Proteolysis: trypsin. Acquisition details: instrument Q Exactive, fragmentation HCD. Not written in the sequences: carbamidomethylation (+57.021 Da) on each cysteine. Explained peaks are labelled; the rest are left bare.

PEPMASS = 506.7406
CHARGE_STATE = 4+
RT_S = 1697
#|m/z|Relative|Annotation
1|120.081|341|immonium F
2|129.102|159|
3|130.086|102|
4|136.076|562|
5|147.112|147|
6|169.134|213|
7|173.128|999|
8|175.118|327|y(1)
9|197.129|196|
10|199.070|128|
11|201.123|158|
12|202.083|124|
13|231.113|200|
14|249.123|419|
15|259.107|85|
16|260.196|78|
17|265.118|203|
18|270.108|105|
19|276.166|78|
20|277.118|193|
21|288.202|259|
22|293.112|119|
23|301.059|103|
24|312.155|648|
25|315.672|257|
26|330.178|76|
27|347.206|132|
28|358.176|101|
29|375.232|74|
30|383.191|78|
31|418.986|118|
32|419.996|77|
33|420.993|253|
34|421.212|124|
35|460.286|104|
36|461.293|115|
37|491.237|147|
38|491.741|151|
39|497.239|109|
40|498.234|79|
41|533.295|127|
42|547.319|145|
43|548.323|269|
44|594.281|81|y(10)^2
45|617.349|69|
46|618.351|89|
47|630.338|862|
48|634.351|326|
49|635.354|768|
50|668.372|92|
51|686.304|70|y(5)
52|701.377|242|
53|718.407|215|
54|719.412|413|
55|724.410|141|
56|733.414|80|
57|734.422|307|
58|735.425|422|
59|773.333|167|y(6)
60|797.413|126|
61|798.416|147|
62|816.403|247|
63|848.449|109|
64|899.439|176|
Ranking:
- THNNQELGPFISHEMNR (90%)
Matched intensity: 7% | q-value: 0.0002